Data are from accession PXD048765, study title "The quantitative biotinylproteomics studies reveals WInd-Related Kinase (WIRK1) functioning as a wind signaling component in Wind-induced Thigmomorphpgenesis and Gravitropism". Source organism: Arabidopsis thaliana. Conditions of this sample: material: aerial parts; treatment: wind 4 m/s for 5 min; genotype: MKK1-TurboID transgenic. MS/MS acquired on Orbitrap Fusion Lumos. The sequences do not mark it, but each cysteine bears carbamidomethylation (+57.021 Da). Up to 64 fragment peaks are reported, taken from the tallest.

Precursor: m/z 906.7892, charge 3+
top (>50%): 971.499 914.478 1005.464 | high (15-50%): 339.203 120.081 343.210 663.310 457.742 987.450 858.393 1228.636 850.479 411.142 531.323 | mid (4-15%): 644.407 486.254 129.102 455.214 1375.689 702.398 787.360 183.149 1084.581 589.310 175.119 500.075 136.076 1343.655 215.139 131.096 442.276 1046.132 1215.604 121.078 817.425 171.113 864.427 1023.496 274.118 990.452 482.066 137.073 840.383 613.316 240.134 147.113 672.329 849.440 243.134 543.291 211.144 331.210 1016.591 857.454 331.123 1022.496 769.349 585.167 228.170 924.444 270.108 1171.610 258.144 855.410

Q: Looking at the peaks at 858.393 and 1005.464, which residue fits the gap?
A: Gap: 147.071 | Match: phenylalanine (F) | Residue mass: 147.068

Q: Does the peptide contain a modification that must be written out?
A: Yep: oxidation on M23.

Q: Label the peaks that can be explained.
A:
175.119  y1 +R
343.210  y3 +PA
442.276  y4 +V
589.310  y5 +M[Oxidation]
702.398  y6 +L
817.425  y7 +D
914.478  y8 +P
457.742  y8^2
971.499  y9 +G
486.254  y9^2
1084.581  y10 +L
1171.610  y11 +S
1228.636  y12 +G
1375.689  y13 +F
857.454  y16^2 +PLQ
171.113  b2 +VA
787.360  b9
858.393  b10 +A
1005.464  b11 +F
1215.604  b13 +PL
1343.655  b14 +Q
850.479  y8-CH4SO
769.349  b9-H2O
840.383  b10-H2O
987.450  b11-H2O
183.149  internal PL-CO
211.144  internal PL
240.134  internal GSL-H2O
258.144  internal GSL
270.108  internal GPD
331.123  internal ASGD
339.203  internal PLQ
543.291  internal PLQFG
120.081  immonium F

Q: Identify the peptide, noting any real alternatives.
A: VAASGDASQAFPLQFGSLGPDLM[Oxidation]VPAR, probability 0.98

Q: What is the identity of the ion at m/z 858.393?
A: m/z 858.393 is b10: the first 10 residues (VAASGDASQA), charge 1+.

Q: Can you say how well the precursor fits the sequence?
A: Referenced to the computed m/z of 906.7900, the error is -0.9 ppm.

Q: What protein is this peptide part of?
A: Eukaryotic translation initiation factor 4G (EIF4G, Q76E23), residues 151 to 177.

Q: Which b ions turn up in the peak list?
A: b2, b9, b10, b11, b13 and b14.